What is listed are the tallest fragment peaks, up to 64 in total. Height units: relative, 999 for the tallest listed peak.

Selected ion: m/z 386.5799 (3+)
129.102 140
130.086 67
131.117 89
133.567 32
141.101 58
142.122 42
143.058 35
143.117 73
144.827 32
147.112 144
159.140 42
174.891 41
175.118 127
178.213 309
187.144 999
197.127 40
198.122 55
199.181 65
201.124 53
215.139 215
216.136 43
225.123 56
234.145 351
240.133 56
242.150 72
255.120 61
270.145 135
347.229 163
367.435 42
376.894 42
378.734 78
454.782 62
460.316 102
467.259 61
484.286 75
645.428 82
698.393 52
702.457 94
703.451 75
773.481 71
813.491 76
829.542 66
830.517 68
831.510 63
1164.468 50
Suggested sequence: TLLQK[+114.0429]LLSK [secure]
Formula: C52H96N14O15; Calculated mass: 1156.7180 Da; Mass error: -0.1 ppm; Share of listed intensity explained: 57%; Bonds covered: 7 of 8; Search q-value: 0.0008; Protein's organism: Homo sapiens; Measured neutral mass: 1156.718 Da; Residues the ladder does not order: T1-L2
Marked peaks:
129.102,y1-H2O+
130.086,y1-NH3+
147.112,y1+
187.144,a2+
197.127,b2-H2O+
201.124,LS internal
215.139,b2+
216.136,y2-H2O+
234.145,y2+
242.150,LQ internal
347.229,y3+
460.316,y4+
484.286,LQK[+114.0429] internal
702.457,y5+
813.491,y6-NH3+
830.517,y6+

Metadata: The sample under study is from Homo sapiens. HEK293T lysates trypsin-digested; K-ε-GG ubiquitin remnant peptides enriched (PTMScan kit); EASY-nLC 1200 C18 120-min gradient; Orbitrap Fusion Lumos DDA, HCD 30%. Sample conditions: strain: HEK293T; material: cells; genotype: mysterin wild type overexpression; extract: K-ε-GG ubiquitin remnant peptide enrichment. The enzyme used for digestion was trypsin. Acquisition: HCD on Orbitrap Fusion Lumos.